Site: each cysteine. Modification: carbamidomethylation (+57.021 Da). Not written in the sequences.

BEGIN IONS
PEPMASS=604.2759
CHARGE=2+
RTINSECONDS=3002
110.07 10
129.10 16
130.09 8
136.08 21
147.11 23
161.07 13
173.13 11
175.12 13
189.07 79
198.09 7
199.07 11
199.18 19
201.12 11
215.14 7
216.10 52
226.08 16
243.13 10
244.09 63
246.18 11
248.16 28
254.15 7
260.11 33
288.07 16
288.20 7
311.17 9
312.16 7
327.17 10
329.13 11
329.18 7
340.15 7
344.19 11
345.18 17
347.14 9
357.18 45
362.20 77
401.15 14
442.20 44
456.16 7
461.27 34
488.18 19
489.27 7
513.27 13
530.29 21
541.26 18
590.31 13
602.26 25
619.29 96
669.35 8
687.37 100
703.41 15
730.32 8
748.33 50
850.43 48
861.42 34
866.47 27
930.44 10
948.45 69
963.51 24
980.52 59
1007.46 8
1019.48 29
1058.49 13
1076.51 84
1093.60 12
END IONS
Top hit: GMASLMWM(+15.99)HK (favoured, 70%); GMASLM(+15.99)WMHK (outside chance, 30%)
Observed mass: 1206.537 Da
Fragment annotation under the best match: [(147.11, "y1"), (748.33, "y5"), (861.42, "y6"), (948.45, "y7"), (1019.48, "y8"), (189.07, "b2"), (260.11, "b3"), (347.14, "b4"), (129.10, "y1-H2O"), (130.09, "y1-NH3"), (930.44, "y7-H2O"), (329.13, "b4-H2O"), (161.07, "a2"), (110.07, "immonium H")]

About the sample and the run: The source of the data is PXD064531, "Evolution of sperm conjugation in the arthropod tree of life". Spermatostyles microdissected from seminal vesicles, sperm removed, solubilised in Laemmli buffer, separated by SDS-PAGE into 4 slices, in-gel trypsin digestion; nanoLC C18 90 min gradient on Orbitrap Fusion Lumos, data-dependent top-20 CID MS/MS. Experimental condition: organism: Cuerna striata; material: spermatostyles (pooled from several males); extract: SDS-PAGE gel slice, in-gel tryptic digest; fraction: gel slice 3. Digested with trypsin. The mass spectrometer was Orbitrap Fusion Lumos.